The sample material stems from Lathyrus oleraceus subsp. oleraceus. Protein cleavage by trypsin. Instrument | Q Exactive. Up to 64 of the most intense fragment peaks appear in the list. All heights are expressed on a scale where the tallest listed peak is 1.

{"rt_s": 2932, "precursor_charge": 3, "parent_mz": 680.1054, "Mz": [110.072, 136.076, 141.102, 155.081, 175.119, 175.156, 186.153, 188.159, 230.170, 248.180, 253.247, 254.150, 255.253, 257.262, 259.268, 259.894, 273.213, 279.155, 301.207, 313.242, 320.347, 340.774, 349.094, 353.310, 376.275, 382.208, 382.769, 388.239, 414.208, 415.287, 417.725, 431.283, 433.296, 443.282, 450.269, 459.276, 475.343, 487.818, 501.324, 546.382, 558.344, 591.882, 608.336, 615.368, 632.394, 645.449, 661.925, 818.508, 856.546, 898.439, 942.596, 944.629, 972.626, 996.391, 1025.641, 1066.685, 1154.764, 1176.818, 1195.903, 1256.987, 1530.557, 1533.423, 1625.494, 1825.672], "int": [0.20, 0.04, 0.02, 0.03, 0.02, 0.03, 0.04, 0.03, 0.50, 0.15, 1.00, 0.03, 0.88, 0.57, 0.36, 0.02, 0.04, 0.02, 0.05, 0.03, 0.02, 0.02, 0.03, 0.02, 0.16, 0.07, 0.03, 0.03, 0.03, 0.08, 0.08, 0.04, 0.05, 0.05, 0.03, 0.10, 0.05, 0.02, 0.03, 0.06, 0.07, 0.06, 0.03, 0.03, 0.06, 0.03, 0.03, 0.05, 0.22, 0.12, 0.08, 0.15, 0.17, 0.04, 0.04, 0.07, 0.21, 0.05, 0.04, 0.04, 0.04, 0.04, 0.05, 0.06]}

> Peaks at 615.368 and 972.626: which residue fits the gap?
The residue mass of lysine (K) with a TMT 6/10/11-plex tag is 357.258, which matches the gap of 357.258.

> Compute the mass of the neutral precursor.
With 1.00728 as the proton mass, (m/z − 1.00728) × 3 = 2037.294 Da.

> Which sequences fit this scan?
[TMT6plex]-AGTVGK[TMT6plex]PLPGVQVK[TMT6plex] (prob. 0.99)

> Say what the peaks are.
- y1 +K[TMT6plex], 376.28
- y2 +V, 475.34
- y6, 856.55
- y8 +PL, 1066.69
- b1 +[TMT6plex]-A, 301.21
- b3 +GT, 459.28
- b4 +V, 558.34
- b5 +G, 615.37
- b6 +K[TMT6plex], 972.63
- b8(2+) +PL, 591.88
- a1, 273.21
- a3, 431.28
- a6, 944.63
- intact tag, 230.17